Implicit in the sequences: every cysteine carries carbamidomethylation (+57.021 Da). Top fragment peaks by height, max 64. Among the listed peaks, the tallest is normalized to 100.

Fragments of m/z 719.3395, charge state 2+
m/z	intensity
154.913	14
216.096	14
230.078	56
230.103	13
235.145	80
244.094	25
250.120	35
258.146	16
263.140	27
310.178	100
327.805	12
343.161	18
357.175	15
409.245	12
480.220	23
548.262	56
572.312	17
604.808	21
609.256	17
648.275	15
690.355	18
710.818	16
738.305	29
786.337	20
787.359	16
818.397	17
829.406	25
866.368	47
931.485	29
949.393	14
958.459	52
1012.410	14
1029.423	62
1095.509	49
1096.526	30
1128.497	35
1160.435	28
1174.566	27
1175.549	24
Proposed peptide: NDLHEEQYVYK
How sure: 99%
Runners-up: none in contention
Formula: C64H92N16O22 | Error: +5.0 ppm | Explained intensity: 66% | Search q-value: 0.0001 | Measured neutral mass: 1436.664 Da | Residues whose order the peaks leave open: N1-D2, Y10-K11
Annotated peaks: 310.178 y(2)+, 235.145 int YV-CO, 1029.423 b(8)+, 230.078 b(2)+, 548.262 y(8)++, 958.459 y(7)+, 1095.509 y(8)+, 866.368 b(7)+, 1128.497 b(9)+, 738.305 b(6)+, 263.140 int YV, 829.406 y(6)+, 480.220 b(4)+, 604.808 y(9)++, 343.161 b(3)+, 609.256 b(5)+, 572.312 y(4)+, 710.818 parent-NH3++, 1012.410 b(8)-NH3+, 409.245 y(3)+

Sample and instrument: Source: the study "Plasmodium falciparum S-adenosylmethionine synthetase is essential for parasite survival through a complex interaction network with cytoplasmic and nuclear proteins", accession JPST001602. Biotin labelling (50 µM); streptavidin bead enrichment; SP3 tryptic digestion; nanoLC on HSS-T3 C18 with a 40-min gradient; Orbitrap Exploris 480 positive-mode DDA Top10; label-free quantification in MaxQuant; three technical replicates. Sample conditions: organism: Plasmodium falciparum; strain: NF54; extract: streptavidin pull-down of biotinylated proteins; method: nanoLC-MS/MS Orbitrap Exploris 480 DDA positive mode. Digest: trypsin. Peptides were fragmented with HCD.